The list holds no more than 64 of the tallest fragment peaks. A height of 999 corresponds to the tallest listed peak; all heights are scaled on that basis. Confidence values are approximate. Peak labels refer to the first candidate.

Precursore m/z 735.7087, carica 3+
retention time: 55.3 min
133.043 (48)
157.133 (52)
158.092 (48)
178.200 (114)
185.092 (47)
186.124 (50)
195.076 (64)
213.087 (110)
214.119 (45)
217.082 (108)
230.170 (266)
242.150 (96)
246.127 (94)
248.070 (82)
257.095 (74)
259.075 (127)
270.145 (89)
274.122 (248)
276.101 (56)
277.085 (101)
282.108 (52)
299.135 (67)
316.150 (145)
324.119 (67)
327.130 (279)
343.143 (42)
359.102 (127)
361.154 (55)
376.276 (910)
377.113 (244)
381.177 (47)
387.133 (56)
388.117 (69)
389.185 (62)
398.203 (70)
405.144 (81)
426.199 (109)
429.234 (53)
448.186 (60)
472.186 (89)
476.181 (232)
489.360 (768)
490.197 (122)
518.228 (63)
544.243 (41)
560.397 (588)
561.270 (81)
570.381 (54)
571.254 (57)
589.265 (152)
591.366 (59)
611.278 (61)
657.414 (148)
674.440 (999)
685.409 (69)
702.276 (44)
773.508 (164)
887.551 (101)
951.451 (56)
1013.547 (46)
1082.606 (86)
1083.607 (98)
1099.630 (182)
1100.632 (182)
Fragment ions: y4 at 674.440, y1 at 376.276, y2 at 489.360, y3 at 560.397, int PDN at 327.130, intact tag at 230.170, b2 at 274.122, int C[Carbamidomethyl]SE at 377.113, int C[Carbamidomethyl]SEV at 476.181, y8 at 1099.630, y8 13C at 1100.632, y5 at 773.508, b5 at 589.265, y4-NH3 at 657.414, int SEV at 316.150, int M[Oxidation]E-H2O at 259.075, int C[Carbamidomethyl]SE-H2O at 359.102, b4 at 490.197, int PD at 213.087, int PDNV at 426.199, int SE at 217.082, y6 at 887.551, int M[Oxidation]E at 277.085, y8-NH3 13C at 1083.607, int LQ at 242.150, a2 at 246.127, b4-H2O at 472.186, y8-NH3 at 1082.606, int C[Carbamidomethyl]S at 248.070, a5 at 561.270, int QM[Oxidation]E at 405.144, int LQM[Oxidation]E at 518.228, int LQM[Oxidation] at 389.185, int PDNVNA at 611.278, b5-H2O at 571.254, int QM[Oxidation]E-H2O at 387.133, int QM[Oxidation] at 276.101, b3 at 361.154, int SEVL at 429.234, int NV-CO at 186.124, imm(C(cam)) at 133.043, int PD-CO at 185.092, int NV at 214.119, b3-H2O at 343.143
Best match: IC[Carbamidomethyl]SEVLQM[Oxidation]EPDNVNALK[TMT6plex] 99%
Mods: carbamidomethylation on C2, oxidation on M8 and a TMT 6/10/11-plex tag on K17
Formula: C90[13C]4H158N23[15N]O32S2
Calculated monoisotopic mass: 2204.1020 Da
Precursor error: +1.0 ppm
Cleavages seen: 11 of 16
Protein's organism: Mus musculus
Order not fixed by the main ion series: I1-C2, L6-E9, P10-D11

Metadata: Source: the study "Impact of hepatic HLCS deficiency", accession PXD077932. Organism: Mus musculus. Sample details: run type: fraction series; material: liver; genotype: Hlcs floxed; time: 24 h fasted; tmt mix: eGFP-injected control and iCre-injected Hlcs liver knockout; fraction: 22. Enzymatic digestion was performed using trypsin. Instrument: Orbitrap Fusion Lumos (fragmentation by HCD).